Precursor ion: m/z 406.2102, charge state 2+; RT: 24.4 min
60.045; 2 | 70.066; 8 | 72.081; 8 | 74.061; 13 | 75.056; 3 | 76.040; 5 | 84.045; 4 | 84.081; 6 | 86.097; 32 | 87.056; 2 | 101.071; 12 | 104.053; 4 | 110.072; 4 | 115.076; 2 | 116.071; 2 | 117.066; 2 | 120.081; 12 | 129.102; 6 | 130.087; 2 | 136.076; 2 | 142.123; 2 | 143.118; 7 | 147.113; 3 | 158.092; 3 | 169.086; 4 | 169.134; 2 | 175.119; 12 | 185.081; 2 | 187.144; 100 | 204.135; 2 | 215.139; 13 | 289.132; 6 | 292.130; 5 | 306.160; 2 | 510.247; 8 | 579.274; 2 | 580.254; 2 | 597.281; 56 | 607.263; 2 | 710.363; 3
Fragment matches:
| m/z | ion |
|---|---|
| 60.045 | immonium S |
| 74.061 | a1 |
| 86.097 | immonium L/I |
| 104.053 | immonium M |
| 120.081 | immonium F |
| 158.092 | y1-NH3 |
| 175.119 | y1 |
| 187.144 | a2 |
| 215.139 | b2 |
| 289.132 | y2-NH3 |
| 292.130 | SGF internal |
| 306.160 | y2 |
| 510.247 | y4 |
| 579.274 | y5-H2O |
| 580.254 | y5-NH3 |
| 597.281 | y5 |
| 710.363 | y6 |
Candidates:
* TLSGFMR | 0.99
Elemental formula: C35H58N10O10S; Theoretical neutral mass: 810.4058 Da; Precursor error: +0.0 ppm; Backbone bonds with an ion: 5 of 6; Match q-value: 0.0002; Protein match: Malonyl CoA-acyl carrier protein transacylase (fabD, B0MI40); Residues: 287-293; Taxon: Anaerostipes caccae; Measured neutral mass: 810.406 Da

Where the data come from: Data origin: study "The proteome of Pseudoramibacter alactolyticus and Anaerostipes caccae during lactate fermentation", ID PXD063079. The study's record names Anaerostipes caccae and Pseudoramibacter alactolyticus. Sample details: material: cells; time: mid-exponential phase. Proteolysis was carried out with trypsin. Instrument: Q Exactive; fragmentation: HCD.